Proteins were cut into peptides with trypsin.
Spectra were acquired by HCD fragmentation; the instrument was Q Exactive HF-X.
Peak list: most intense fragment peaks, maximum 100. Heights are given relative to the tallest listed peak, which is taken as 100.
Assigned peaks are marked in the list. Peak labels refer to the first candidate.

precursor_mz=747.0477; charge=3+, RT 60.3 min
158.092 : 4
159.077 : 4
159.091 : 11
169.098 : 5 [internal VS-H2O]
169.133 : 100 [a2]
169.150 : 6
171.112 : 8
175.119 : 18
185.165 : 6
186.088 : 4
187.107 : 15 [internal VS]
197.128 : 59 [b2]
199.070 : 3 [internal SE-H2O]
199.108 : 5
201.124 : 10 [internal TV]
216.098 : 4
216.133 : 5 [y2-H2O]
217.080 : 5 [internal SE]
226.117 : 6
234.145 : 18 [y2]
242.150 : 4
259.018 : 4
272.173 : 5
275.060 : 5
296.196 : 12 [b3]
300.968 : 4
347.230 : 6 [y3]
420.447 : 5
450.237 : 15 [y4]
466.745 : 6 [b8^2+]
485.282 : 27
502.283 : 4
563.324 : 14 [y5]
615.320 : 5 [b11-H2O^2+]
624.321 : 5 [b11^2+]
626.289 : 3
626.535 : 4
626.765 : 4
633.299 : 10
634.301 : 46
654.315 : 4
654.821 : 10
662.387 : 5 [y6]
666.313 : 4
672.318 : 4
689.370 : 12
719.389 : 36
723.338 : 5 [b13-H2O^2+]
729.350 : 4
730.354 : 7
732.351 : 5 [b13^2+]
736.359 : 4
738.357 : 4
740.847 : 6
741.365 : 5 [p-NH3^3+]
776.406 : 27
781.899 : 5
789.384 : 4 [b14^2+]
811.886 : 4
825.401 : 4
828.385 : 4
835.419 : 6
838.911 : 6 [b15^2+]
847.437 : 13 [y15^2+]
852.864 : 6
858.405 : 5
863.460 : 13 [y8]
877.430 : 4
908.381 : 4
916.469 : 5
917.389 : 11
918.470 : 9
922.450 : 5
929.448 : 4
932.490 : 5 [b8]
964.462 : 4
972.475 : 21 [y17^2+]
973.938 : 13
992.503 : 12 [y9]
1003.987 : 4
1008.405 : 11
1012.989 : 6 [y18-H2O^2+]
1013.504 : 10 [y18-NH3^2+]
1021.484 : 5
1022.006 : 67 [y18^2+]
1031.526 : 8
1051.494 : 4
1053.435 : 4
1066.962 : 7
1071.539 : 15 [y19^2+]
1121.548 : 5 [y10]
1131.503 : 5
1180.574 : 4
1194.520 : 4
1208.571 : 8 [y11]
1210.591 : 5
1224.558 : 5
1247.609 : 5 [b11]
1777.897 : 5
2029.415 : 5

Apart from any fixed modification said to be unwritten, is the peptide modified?
No.

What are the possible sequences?
PVVSYRETVSEESNVLCLSK (secure, 99%)

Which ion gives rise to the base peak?
m/z 169.133 is due to a2, that is, the first 2 residues (PV), charge 1+, minus CO.

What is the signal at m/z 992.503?
Identity of m/z 992.503: y9 - the last 9 residues (ESNVLCLSK), charge 1+.

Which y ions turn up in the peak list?
y2, y3, y4, y5, y6, y8, y9, y10, y11, y15, y17, y18 and y19.

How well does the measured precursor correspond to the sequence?
Compared with the calculated m/z (747.0473), the error amounts to +0.5 ppm.